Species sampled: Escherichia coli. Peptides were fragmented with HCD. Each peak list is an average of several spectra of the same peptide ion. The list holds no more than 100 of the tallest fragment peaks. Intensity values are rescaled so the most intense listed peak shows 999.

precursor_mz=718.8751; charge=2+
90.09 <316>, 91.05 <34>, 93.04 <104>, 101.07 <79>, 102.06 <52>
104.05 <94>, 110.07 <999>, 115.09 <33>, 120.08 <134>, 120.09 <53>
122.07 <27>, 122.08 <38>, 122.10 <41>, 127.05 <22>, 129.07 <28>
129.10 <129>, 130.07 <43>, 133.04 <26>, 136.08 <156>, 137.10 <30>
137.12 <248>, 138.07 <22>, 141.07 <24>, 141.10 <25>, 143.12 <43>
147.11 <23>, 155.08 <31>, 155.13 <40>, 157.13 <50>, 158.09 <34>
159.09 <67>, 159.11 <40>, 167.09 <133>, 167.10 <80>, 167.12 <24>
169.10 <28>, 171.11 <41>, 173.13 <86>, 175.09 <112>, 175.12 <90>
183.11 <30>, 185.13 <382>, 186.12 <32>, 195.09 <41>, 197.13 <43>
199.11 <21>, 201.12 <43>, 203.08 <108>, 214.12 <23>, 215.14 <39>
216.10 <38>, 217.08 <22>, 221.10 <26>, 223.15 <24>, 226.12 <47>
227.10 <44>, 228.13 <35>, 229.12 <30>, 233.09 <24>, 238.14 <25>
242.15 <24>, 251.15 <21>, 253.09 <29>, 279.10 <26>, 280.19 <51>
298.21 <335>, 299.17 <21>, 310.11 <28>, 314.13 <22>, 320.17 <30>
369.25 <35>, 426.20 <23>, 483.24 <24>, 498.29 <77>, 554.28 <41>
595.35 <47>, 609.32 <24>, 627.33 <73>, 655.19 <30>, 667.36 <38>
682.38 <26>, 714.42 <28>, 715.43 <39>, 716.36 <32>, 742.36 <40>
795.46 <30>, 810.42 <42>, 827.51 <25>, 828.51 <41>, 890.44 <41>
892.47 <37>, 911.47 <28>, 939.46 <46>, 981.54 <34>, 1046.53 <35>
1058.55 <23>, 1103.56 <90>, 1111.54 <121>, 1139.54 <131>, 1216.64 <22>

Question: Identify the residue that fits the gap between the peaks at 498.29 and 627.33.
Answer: The spacing comes out at 129.04. That corresponds to glutamate (E), residue mass 129.04.

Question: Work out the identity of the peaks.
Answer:
mz,ion
102.06,E immonium
104.05,M immonium
167.12,y1-H2O
175.09,a2
185.13,y1
203.08,b2
214.12,internal GGV
228.13,internal LGG
242.15,internal ALG
298.21,y2
299.17,internal ALGG
498.29,y4
609.32,y5-H2O
627.33,y5
742.36,y6
810.42,b8
911.47,a9
939.46,b9
1111.54,a11
1139.54,b11

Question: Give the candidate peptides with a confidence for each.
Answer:
1. MALGGVR[Label:13C(6)15N(4)]DEAEIR[Label:13C(6)15N(4)] [0.99]

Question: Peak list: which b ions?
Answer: b2, b8, b9 and b11.

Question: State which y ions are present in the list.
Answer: y1, y2, y4, y5 and y6.

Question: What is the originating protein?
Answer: Lon protease (lon, P0A9M0), residues 380 to 392.